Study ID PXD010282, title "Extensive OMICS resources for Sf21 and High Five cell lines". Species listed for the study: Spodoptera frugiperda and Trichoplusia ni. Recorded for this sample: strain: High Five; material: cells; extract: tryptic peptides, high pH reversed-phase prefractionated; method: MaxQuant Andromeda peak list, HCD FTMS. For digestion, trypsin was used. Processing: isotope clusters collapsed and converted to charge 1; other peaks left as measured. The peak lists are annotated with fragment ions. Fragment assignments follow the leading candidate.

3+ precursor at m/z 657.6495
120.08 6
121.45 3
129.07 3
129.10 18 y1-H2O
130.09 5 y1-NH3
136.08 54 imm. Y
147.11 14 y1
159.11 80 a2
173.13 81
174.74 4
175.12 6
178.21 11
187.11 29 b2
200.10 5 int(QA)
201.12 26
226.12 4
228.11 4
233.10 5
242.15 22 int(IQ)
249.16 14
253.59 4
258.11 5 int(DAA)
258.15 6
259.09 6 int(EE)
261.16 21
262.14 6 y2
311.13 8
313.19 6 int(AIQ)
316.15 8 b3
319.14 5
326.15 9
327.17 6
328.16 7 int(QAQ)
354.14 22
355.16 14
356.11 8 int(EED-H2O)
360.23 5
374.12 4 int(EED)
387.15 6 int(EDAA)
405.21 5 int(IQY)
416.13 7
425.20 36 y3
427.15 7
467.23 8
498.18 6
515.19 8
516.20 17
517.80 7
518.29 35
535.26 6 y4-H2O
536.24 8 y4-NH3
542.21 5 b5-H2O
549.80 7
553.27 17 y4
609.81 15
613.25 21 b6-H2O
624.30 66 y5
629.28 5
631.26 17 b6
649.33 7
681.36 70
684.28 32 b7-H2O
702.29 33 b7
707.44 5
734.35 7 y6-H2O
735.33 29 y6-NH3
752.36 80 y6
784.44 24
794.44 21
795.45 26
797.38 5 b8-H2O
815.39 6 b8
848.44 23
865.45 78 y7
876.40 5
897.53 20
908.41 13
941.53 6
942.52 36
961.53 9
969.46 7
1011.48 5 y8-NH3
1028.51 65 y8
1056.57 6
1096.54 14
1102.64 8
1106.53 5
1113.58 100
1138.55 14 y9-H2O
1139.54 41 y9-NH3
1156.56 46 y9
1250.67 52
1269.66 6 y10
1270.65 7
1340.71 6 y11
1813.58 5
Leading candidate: SVEEDAAIQYLQAQYDK (prob. 0.99)
Molecular formula: C86H131N21O32
Precursor error: -0.1 ppm